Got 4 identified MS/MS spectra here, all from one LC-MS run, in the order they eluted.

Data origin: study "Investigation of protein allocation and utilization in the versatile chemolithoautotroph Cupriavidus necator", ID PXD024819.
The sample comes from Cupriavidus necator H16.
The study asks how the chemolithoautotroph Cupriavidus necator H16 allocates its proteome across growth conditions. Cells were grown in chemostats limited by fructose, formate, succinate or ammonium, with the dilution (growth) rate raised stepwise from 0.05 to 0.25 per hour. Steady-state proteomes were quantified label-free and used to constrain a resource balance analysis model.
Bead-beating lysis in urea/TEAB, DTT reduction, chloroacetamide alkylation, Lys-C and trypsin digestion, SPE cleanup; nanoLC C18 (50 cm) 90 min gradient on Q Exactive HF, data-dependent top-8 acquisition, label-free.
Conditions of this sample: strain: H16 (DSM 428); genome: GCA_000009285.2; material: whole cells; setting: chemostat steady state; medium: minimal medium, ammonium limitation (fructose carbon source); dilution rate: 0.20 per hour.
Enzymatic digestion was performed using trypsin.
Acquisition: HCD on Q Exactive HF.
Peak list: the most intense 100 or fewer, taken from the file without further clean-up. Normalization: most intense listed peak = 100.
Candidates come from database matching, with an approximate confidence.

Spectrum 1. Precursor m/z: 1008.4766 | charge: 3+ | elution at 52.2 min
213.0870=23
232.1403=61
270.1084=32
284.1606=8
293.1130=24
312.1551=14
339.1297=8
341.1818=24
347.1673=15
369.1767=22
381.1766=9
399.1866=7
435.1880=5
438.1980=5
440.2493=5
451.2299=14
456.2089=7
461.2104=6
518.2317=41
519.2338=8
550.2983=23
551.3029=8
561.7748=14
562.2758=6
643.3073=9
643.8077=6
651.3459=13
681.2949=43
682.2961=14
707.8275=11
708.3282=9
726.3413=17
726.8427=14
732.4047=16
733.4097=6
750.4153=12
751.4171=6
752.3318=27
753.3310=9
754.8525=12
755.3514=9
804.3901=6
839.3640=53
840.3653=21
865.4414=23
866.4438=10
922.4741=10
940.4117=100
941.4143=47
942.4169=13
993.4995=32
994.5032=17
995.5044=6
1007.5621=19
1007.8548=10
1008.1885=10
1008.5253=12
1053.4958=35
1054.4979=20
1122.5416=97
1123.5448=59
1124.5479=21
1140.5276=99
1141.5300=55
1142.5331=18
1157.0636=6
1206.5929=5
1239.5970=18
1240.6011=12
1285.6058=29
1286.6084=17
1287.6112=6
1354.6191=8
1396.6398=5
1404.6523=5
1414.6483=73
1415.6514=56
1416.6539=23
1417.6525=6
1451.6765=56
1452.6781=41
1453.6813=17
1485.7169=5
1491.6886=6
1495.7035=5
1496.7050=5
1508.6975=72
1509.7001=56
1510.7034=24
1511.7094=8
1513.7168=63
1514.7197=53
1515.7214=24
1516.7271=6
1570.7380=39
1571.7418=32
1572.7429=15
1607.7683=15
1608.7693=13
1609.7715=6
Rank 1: DVVHVTVDGAEYEVGPDVSITSAYGNN[+0.9840]GR with an M+2 precursor (0.90)
PTMs: deamidation on N27
Cleavages seen: 23 of 28
Source protein: PRTRC system protein D (PHG330, Q7WX12)
Protein positions: 54-82
Fragment annotation:
213.0870: int PD
232.1403: y2
270.1084: int GPD
293.1130: int EY
312.1551: int PDV
347.1673: y3
369.1767: int VGPD
399.1866: int PDVS
451.2299: b4
461.2104: y4
518.2317: y5
519.2338: y5 isotope
550.2983: b5
551.3029: b5 isotope
561.7748: b11^2
562.2758: b11^2 isotope
643.3073: b12^2
643.8077: b12^2 isotope
651.3459: b6
681.2949: y6
682.2961: y6 isotope
707.8275: b13^2
708.3282: b13^2 isotope
726.3413: y14^2
726.8427: y14^2 isotope
732.4047: b7-H2O
733.4097: b7-H2O isotope
750.4153: b7
751.4171: b7 isotope
752.3318: y7
753.3310: y7 isotope
754.8525: y15^2
755.3514: y15^2 isotope
804.3901: y16^2
839.3640: y8
840.3653: y8 isotope
865.4414: b8
866.4438: b8 isotope
940.4117: y9
941.4143: y9 isotope
942.4169: y9 2nd isotope
993.4995: b10
994.5032: b10 isotope
995.5044: b10 2nd isotope
1053.4958: y10
1054.4979: y10 isotope
1122.5416: b11
1123.5448: b11 isotope
1124.5479: b11 2nd isotope
1140.5276: y11
1141.5300: y11 isotope
1142.5331: y11 2nd isotope
1239.5970: y12
1240.6011: y12 isotope
1285.6058: b12
1286.6084: b12 isotope
1287.6112: b12 2nd isotope
1354.6191: y13
1396.6398: b13-H2O
1414.6483: b13
1415.6514: b13 isotope
1416.6539: b13 2nd isotope
1417.6525: b13 3rd isotope
1451.6765: y14
1452.6781: y14 isotope
1453.6813: y14 2nd isotope
1485.7169: a14
1495.7035: b14-H2O
1496.7050: b14-H2O isotope
1508.6975: y15
1509.7001: y15 isotope
1510.7034: y15 2nd isotope
1511.7094: y15 3rd isotope
1513.7168: b14
1514.7197: b14 isotope
1515.7214: b14 2nd isotope
1516.7271: b14 3rd isotope
1570.7380: b15
1571.7418: b15 isotope
1572.7429: b15 2nd isotope
1607.7683: y16
1608.7693: y16 isotope
1609.7715: y16 2nd isotope

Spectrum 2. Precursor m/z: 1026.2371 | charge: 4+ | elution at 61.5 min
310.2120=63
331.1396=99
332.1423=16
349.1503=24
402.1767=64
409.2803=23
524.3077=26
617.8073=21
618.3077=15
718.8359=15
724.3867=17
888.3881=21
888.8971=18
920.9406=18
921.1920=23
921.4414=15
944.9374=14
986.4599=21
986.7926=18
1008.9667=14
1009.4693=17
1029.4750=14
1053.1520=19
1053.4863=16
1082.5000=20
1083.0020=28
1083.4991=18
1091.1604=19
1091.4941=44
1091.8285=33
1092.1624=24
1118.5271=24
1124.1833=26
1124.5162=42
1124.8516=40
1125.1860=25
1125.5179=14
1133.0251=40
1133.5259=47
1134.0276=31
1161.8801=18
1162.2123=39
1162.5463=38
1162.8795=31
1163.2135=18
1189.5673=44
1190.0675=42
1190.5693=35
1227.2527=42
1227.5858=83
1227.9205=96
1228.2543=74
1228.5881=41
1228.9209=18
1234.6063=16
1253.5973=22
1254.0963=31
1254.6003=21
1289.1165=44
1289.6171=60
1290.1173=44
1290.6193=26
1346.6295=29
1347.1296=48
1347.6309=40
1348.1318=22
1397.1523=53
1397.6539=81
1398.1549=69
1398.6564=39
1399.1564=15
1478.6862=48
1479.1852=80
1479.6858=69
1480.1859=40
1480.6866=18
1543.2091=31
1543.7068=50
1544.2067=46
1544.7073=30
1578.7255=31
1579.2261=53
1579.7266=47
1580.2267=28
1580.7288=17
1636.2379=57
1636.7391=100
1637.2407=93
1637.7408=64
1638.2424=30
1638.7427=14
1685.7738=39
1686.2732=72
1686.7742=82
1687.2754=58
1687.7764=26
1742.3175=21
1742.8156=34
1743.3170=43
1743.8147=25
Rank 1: NFSAPVIVDAEYTDAQLTFQLSHDSDAFNRWEAGQR with an M+3 precursor (0.99)
PTMs: none
Cleavages seen: 21 of 35
Source protein: Aminopeptidase N (pepN, Q0KCX9)
Protein positions: 554-589
Fragment annotation:
310.2120: int PVI
331.1396: b3-H2O
332.1423: b3-H2O isotope
349.1503: b3
402.1767: b4-H2O
409.2803: int PVIV
524.3077: int PVIVD
617.8073: y10^2
618.3077: y10^2 isotope
718.8359: y12^2
888.3881: y15^2
888.8971: y15^2 isotope
944.9374: y16^2
1008.9667: y17^2
1009.4693: y17^2 isotope
1082.5000: y18^2
1083.0020: y18^2 isotope
1083.4991: y18^2 2nd isotope
1091.1604: y28^3
1091.4941: y28^3 isotope
1091.8285: y28^3 2nd isotope
1092.1624: y28^3 3rd isotope
1118.5271: b30^3
1124.1833: y29^3
1124.5162: y29^3 isotope
1124.8516: y29^3 2nd isotope
1125.1860: y29^3 3rd isotope
1133.0251: y19^2
1133.5259: y19^2 isotope
1134.0276: y19^2 2nd isotope
1161.8801: y30^3
1162.2123: y30^3 isotope
1162.5463: y30^3 2nd isotope
1162.8795: y30^3 3rd isotope
1189.5673: y20^2
1190.0675: y20^2 isotope
1190.5693: y20^2 2nd isotope
1227.2527: y32^3
1227.5858: y32^3 isotope
1227.9205: y32^3 2nd isotope
1228.2543: y32^3 3rd isotope
1234.6063: y10
1253.5973: y21^2
1254.0963: y21^2 isotope
1254.6003: y21^2 2nd isotope
1289.1165: y22^2
1289.6171: y22^2 isotope
1290.1173: y22^2 2nd isotope
1290.6193: y22^2 3rd isotope
1346.6295: y23^2
1347.1296: y23^2 isotope
1347.6309: y23^2 2nd isotope
1348.1318: y23^2 3rd isotope
1397.1523: y24^2
1397.6539: y24^2 isotope
1398.1549: y24^2 2nd isotope
1398.6564: y24^2 3rd isotope
1478.6862: y25^2
1479.1852: y25^2 isotope
1479.6858: y25^2 2nd isotope
1480.1859: y25^2 3rd isotope
1543.2091: y26^2
1543.7068: y26^2 isotope
1544.2067: y26^2 2nd isotope
1544.7073: y26^2 3rd isotope
1578.7255: y27^2
1579.2261: y27^2 isotope
1579.7266: y27^2 2nd isotope
1580.2267: y27^2 3rd isotope
1636.2379: y28^2
1636.7391: y28^2 isotope
1637.2407: y28^2 2nd isotope
1637.7408: y28^2 3rd isotope
1685.7738: y29^2
1686.2732: y29^2 isotope
1686.7742: y29^2 2nd isotope
1687.2754: y29^2 3rd isotope
1742.3175: y30^2
1742.8156: y30^2 isotope
1743.3170: y30^2 2nd isotope
1743.8147: y30^2 3rd isotope

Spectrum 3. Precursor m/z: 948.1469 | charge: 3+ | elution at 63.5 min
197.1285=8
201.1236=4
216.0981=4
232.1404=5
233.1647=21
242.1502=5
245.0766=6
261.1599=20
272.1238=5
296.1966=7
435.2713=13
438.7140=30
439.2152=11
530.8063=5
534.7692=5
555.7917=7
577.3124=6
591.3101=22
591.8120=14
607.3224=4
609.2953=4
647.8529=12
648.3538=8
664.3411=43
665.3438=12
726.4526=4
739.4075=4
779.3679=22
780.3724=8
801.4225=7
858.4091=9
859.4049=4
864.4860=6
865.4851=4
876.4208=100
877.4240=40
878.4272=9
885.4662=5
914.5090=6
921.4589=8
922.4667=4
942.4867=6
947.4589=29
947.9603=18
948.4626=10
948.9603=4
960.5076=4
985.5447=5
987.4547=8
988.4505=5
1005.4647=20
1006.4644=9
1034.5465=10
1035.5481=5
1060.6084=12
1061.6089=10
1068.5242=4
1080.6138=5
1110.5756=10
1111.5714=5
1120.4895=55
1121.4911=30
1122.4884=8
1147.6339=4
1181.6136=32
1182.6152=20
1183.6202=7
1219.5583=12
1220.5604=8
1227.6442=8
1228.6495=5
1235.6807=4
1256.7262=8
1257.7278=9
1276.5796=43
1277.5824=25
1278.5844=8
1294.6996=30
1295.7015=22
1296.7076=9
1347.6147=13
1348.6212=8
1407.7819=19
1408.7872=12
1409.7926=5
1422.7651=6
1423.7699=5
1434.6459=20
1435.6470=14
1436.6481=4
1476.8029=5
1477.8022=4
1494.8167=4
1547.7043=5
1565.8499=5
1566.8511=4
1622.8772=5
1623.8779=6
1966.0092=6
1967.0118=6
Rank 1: FIITLC[+57.0215]HGPAALLSAGVDEPN[+0.9840]GGDLFR with an M+1 precursor (0.90)
PTMs: carbamidomethylation on C6 and deamidation on N21
Cleavages seen: 17 of 26
Source protein: Protein deglycase HchA (hchA, Q0K1I7)
Protein positions: 182-208
Fragment annotation:
201.1236: int LS
216.0981: int SAG
233.1647: a2
245.0766: int DE
261.1599: b2
272.1238: int GVD
435.2713: y3
438.7140: y8^2
439.2152: y8^2 isotope
555.7917: b10^2
591.3101: b11^2
591.8120: b11^2 isotope
607.3224: y5
647.8529: b12^2
648.3538: b12^2 isotope
664.3411: y6
665.3438: y6 isotope
779.3679: y7
780.3724: y7 isotope
858.4091: y8-H2O
859.4049: y8-H2O isotope
876.4208: y8
877.4240: y8 isotope
878.4272: y8 2nd isotope
885.4662: b7
942.4867: b8
987.4547: y9-H2O
988.4505: y9-H2O isotope
1005.4647: y9
1006.4644: y9 isotope
1110.5756: b10
1111.5714: b10 isotope
1120.4895: y10
1121.4911: y10 isotope
1122.4884: y10 2nd isotope
1181.6136: b11
1182.6152: b11 isotope
1183.6202: b11 2nd isotope
1219.5583: y11
1220.5604: y11 isotope
1276.5796: y12
1277.5824: y12 isotope
1278.5844: y12 2nd isotope
1294.6996: b12
1295.7015: b12 isotope
1296.7076: b12 2nd isotope
1347.6147: y13
1348.6212: y13 isotope
1407.7819: b13
1408.7872: b13 isotope
1409.7926: b13 2nd isotope
1434.6459: y14
1435.6470: y14 isotope
1436.6481: y14 2nd isotope
1476.8029: b14-H2O
1477.8022: b14-H2O isotope
1494.8167: b14
1565.8499: b15
1566.8511: b15 isotope
1622.8772: b16
1623.8779: b16 isotope
1966.0092: b19
1967.0118: b19 isotope

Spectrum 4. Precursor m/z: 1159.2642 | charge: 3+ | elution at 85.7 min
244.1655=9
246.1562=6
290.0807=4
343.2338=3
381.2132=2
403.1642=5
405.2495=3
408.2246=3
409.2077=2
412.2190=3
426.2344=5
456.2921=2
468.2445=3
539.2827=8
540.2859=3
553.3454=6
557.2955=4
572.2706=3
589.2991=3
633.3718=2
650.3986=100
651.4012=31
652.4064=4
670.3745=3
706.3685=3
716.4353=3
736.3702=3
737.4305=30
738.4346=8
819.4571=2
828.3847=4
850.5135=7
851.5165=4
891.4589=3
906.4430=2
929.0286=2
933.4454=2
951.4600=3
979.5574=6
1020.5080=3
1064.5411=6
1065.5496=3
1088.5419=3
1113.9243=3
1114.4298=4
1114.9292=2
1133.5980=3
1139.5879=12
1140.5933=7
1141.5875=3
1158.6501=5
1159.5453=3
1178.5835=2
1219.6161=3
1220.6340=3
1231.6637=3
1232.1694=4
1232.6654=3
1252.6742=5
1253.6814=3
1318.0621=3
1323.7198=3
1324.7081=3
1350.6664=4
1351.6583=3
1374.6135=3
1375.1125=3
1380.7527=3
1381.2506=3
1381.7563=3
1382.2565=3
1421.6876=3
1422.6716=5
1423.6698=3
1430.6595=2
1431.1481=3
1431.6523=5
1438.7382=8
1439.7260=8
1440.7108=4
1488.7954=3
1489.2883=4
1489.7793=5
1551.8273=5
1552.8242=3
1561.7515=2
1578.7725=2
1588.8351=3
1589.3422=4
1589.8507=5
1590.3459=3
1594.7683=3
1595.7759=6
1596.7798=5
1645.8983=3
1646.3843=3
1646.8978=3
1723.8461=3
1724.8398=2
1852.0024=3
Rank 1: QTPVYFGSAINNFGVQSLLDALC[+57.0215]ELSPPPLAR with an M+1 precursor (0.99)
PTMs: carbamidomethylation on C23
Cleavages seen: 20 of 31
Source protein: Peptide chain release factor 3 (prfC, Q0JY21)
Protein positions: 255-286
Fragment annotation:
246.1562: y2
290.0807: int C[+57.0215]E
403.1642: int LC[+57.0215]E
405.2495: int PPPL
408.2246: b4-H2O
409.2077: b4-NH3
426.2344: b4
456.2921: y4
553.3454: y5
572.2706: b5-NH3
589.2991: b5
633.3718: y6-NH3
650.3986: y6
651.4012: y6 isotope
652.4064: y6 2nd isotope
736.3702: b6
737.4305: y7
738.4346: y7 isotope
850.5135: y8
851.5165: y8 isotope
933.4454: b9-H2O
951.4600: b9
979.5574: y9
1064.5411: b10
1065.5496: b10 isotope
1139.5879: y10
1140.5933: y10 isotope
1141.5875: y10 2nd isotope
1178.5835: b11
1252.6742: y11
1253.6814: y11 isotope
1323.7198: y12
1421.6876: b13-H2O
1422.6716: b13-NH3
1423.6698: b13-NH3 isotope
1438.7382: y13
1551.8273: y14
1552.8242: y14 isotope
1578.7725: b15-NH3
1595.7759: b15
1596.7798: b15 isotope
1723.8461: b16
1724.8398: b16 isotope